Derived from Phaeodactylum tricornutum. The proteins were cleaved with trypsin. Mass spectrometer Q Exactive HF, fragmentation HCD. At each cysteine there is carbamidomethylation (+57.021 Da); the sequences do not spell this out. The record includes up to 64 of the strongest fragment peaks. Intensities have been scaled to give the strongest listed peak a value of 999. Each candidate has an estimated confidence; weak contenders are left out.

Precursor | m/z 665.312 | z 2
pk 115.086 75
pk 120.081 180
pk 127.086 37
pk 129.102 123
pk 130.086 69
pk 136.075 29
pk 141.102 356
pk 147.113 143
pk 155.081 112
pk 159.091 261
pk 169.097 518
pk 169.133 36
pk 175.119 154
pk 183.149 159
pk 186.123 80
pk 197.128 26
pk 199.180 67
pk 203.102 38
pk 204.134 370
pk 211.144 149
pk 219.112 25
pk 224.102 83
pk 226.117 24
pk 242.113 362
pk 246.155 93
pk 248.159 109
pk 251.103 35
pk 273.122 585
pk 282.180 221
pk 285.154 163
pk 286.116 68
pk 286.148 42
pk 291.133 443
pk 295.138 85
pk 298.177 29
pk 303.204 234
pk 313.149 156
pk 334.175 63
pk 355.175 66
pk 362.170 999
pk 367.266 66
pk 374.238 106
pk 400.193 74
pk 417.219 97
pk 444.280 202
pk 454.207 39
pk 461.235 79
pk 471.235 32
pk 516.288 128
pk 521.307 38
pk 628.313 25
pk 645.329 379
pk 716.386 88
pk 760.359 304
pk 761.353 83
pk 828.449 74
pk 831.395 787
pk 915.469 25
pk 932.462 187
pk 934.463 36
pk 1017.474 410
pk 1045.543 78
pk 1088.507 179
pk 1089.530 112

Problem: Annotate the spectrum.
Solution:
y1 +R 175.119
y3 +NQ 417.219
y4 +V 516.288
y5 +E 645.329
y6 +D 760.359
y7 +A 831.395
y8 +W 1017.474
y9 +A 1088.507
b3 +SGP 242.113
b4 +A 313.149
y2-NH3 286.148
y3-NH3 400.193
b3-H2O 224.102
b4-H2O 295.138
a4 285.154
GPA internal 226.117
PAW internal 355.175
Imm-W 159.091

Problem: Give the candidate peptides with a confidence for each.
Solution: SGPAWADEVNQR
Assignment confidence: very strong
Next best: none in contention

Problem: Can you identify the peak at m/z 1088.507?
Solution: At m/z 1088.507: y9, corresponding to the last 9 residues (AWADEVNQR), charge 1+.

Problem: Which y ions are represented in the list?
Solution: y1, y3, y4, y5, y6, y7, y8 and y9.

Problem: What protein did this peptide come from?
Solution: Transketolase-like pyrimidine-binding domain-containing protein (PTTT1_LOCUS10508, A0A8J9SH34), residues 385 to 396.

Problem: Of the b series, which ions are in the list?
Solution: b3 and b4.